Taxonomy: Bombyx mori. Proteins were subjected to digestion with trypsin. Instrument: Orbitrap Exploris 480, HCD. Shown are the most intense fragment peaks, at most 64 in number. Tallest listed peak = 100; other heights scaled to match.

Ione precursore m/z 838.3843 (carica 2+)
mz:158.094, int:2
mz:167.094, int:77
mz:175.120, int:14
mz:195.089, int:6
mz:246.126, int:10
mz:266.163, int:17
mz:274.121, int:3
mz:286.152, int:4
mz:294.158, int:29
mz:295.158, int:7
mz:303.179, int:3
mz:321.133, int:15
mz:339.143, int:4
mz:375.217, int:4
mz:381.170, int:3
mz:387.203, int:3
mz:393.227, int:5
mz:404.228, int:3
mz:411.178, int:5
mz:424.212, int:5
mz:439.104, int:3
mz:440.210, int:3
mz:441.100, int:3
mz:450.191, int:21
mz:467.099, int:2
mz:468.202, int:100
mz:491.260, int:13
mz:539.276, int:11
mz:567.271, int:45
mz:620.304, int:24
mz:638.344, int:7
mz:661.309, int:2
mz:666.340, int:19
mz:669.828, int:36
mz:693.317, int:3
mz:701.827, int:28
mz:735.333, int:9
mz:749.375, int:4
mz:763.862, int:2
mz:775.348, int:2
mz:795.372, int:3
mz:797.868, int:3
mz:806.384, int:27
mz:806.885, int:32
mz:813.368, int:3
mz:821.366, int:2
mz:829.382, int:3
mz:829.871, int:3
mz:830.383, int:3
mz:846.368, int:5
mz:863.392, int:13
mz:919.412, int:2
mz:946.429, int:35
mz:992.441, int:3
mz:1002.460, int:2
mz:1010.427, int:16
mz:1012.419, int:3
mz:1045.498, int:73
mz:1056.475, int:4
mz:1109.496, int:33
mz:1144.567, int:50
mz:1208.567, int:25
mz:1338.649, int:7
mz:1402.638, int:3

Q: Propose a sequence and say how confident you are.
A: SWH(cam)VVM(ox)QDESTQR (90%)

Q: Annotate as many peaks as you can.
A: 175.120 [y1], 303.179 [y2], 404.228 [y3], 491.260 [y4], 620.304 [y5], 735.333 [y6], 863.392 [y7], 1010.427 [y8], 1109.496 [y9], 1208.567 [y10], 1402.638 [y11], 701.827 [y11^2+], 274.121 [b2], 468.202 [b3], 567.271 [b4], 666.340 [b5], 158.094 [y1-NH3], 286.152 [y2-NH3], 387.203 [y3-NH3], 846.368 [y7-NH3], 946.429 [y8-CH4SO], 1045.498 [y9-CH4SO], 1144.567 [y10-CH4SO], 1338.649 [y11-CH4SO], 669.828 [y11-CH4SO^2+], 693.317 [y11-NH3^2+], 450.191 [b3-H2O], 749.375 [b6-CH4SO], 795.372 [b6-H2O], 246.126 [a2], 440.210 [a3], 539.276 [a4], 638.344 [a5], 806.384 [precursor-CH4SO^2+], 829.382 [precursor-H2O^2+], 829.871 [precursor-NH3^2+], 266.163 [int H(cam)V-CO], 294.158 [int H(cam)V], 381.170 [int WH(cam)], 393.227 [int H(cam)VV], 806.885 [precursor-CH4SO^2+ 13C]

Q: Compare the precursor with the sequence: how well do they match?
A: Theoretical m/z = 838.3783, thus error = +7.2 ppm.

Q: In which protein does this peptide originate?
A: Vitellogenin (VG, Q27309), residues 1473 to 1485 (not unique: other genes encoding it, 1).

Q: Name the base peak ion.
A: The peak at m/z 468.202 belongs to b3, i.e. the first 3 residues (SWH), charge 1+.

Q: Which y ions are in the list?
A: y1, y2, y3, y4, y5, y6, y7, y8, y9, y10 and y11.